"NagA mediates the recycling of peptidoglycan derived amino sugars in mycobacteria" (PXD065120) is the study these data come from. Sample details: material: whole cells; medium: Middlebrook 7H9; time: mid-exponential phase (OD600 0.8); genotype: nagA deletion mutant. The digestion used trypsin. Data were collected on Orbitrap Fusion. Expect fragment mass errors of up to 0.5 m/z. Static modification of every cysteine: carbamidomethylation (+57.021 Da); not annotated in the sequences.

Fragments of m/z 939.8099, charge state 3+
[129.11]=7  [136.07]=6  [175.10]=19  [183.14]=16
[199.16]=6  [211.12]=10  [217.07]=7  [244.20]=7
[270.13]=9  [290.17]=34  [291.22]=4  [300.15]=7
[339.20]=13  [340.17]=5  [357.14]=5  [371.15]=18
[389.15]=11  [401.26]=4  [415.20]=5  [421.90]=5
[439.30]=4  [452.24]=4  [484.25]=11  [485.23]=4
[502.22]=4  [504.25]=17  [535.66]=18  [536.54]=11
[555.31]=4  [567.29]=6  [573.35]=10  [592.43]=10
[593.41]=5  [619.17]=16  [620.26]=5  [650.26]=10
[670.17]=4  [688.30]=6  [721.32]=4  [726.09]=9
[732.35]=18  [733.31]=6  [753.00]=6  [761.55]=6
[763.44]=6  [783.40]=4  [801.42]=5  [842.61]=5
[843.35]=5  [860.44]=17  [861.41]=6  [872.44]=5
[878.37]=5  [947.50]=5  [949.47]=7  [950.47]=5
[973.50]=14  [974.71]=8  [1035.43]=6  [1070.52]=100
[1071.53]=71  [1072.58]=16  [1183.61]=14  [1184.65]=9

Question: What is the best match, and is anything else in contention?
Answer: DTATLADLADKYGDALLPLQLDVDDR
Chance of being right: 0.99

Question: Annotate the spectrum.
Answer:
136.07	imm. Y
175.10	y1
199.16	b2-H2O
217.07	b2
270.13	b3-H2O
290.17	y2
371.15	b4-H2O
389.15	b4
484.25	b5-H2O
485.23	b5-H2O isotope
502.22	b5
504.25	y4
555.31	b6-H2O
573.35	b6
592.43	y10(2+)
619.17	y5
620.26	y5 isotope
688.30	b7
726.09	b14(2+)
732.35	y6
733.31	y6 isotope
783.40	b8-H2O
801.42	b8
860.44	y7
861.41	y7 isotope
872.44	b9
973.50	y8
1070.52	y9
1071.53	y9 isotope
1183.61	y10
1184.65	y10 isotope